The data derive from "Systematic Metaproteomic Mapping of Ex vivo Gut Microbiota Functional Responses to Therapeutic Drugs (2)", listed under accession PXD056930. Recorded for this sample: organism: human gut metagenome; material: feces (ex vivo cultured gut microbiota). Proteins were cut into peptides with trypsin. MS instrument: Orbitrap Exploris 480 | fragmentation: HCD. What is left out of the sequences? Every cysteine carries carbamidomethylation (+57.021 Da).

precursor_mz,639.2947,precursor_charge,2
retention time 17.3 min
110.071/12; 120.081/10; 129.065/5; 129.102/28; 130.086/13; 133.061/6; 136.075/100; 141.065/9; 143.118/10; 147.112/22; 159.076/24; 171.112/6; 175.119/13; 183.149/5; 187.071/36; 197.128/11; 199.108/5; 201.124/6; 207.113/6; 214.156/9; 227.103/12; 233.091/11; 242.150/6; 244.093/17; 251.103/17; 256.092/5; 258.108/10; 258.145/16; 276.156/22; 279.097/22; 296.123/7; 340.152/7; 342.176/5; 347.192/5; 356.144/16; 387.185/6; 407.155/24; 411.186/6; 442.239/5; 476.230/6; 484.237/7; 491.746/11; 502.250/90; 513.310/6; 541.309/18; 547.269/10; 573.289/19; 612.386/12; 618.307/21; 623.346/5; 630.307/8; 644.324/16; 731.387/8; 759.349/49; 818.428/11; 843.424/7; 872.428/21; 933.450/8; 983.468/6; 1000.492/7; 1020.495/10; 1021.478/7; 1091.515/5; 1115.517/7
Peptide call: GEASDSIAAEAEK (confidence 99%)
Modified residues: none
Calculated monoisotopic mass: 1276.5783 Da
Mass error: -2.7 ppm
Matched intensity: 28%
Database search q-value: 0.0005
Measured neutral mass: 1276.575 Da
Termini: one end was not made by the enzyme
Fragment ions:
110.071/12 none; 120.081/10 none; 129.065/5 none; 129.102/28 y1-H2O; 130.086/13 y1-NH3; 133.061/6 none; 136.075/100 none; 141.065/9 none; 143.118/10 none; 147.112/22 y1; 159.076/24 a2; 171.112/6 none; 175.119/13 none; 183.149/5 none; 187.071/36 b2; 197.128/11 none; 199.108/5 none; 201.124/6 none; 207.113/6 none; 214.156/9 none; 227.103/12 none; 233.091/11 none; 242.150/6 none; 244.093/17 none; 251.103/17 none; 256.092/5 none; 258.108/10 b3; 258.145/16 y2-H2O; 276.156/22 y2; 279.097/22 none; 296.123/7 none; 340.152/7 none; 342.176/5 none; 347.192/5 y3; 356.144/16 none; 387.185/6 int DSIA; 407.155/24 none; 411.186/6 none; 442.239/5 none; 476.230/6 y4; 484.237/7 none; 491.746/11 none; 502.250/90 none; 513.310/6 none; 541.309/18 none; 547.269/10 y5; 573.289/19 none; 612.386/12 none; 618.307/21 y6; 623.346/5 none; 630.307/8 none; 644.324/16 none; 731.387/8 y7; 759.349/49 none; 818.428/11 y8; 843.424/7 none; 872.428/21 none; 933.450/8 y9; 983.468/6 none; 1000.492/7 none; 1020.495/10 y10; 1021.478/7 none; 1091.515/5 y11; 1115.517/7 none